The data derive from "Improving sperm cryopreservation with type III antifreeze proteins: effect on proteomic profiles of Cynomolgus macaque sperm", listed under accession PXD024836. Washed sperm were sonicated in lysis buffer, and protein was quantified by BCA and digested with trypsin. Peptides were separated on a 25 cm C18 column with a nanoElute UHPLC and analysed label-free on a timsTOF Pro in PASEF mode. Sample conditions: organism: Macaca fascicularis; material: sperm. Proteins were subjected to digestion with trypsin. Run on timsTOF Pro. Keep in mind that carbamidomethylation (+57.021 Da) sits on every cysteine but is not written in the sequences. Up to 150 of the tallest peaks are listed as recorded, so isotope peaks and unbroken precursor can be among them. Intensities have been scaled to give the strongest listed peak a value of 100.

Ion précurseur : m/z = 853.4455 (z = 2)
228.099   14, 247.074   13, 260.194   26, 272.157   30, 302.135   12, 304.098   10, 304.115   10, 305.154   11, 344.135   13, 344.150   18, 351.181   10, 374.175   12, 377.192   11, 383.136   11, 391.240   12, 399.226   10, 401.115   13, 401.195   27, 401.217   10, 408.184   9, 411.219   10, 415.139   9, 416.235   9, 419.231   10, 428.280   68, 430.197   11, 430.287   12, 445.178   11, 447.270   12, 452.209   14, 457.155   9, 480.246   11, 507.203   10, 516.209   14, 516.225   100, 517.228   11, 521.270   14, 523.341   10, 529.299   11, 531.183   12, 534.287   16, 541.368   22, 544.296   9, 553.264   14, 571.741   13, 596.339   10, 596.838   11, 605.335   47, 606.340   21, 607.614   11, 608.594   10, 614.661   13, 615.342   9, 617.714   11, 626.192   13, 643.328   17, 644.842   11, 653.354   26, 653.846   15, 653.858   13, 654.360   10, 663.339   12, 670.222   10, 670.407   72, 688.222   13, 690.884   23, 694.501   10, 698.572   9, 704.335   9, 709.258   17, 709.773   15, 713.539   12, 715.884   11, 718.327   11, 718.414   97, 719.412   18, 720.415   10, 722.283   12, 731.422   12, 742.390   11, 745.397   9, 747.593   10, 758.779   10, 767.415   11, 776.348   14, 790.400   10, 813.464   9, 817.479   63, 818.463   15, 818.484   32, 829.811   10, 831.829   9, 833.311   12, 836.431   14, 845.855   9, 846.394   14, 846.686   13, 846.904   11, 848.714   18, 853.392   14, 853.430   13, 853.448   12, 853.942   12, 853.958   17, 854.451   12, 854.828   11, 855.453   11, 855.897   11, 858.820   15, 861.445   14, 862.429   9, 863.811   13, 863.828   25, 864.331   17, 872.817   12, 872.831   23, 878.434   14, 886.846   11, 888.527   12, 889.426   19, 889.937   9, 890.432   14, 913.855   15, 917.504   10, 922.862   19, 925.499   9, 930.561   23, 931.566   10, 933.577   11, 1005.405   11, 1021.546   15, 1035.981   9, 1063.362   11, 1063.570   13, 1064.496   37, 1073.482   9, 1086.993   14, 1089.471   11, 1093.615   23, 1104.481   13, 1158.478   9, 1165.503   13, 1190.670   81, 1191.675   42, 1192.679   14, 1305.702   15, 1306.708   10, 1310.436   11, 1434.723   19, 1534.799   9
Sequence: TAVEDPYLFELPALK, 99%
Error: -12.3 ppm
Matched intensity: 36%
Cleavages seen: 11 of 14
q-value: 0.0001
Cleavage: one end was not made by the enzyme
Stretches of unproven order: T1-A2, P12-A13, L14-K15
Peak labels: 260.194 (y(2)); 272.157 (b(3)); 401.195 (b(4)); 411.219 (internal-ELPA); 428.280 (y(4)); 516.225 (b(5)); 517.228 (b(5) 13C); 521.270 (internal-PYLF); 541.368 (y(5)); 553.264 (internal-YLFE); 644.842 (y(11)-NH3²⁺); 653.354 (y(11)²⁺); 653.858 (y(11)²⁺ 13C); 654.360 (y(11)²⁺ 13C2); 670.407 (y(6)); 767.415 (y(13)²⁺); 776.348 (b(7)); 817.479 (y(7)); 818.484 (y(7) 13C); 853.448 (precursor²⁺); 853.942 (precursor²⁺ 13C); 854.451 (precursor²⁺ 13C2); 889.426 (b(8)); 890.432 (b(8) 13C); 930.561 (y(8)); 931.566 (y(8) 13C); 1093.615 (y(9)); 1190.670 (y(10)); 1191.675 (y(10) 13C); 1192.679 (y(10) 13C2); 1305.702 (y(11)); 1306.708 (y(11) 13C); 1434.723 (y(12))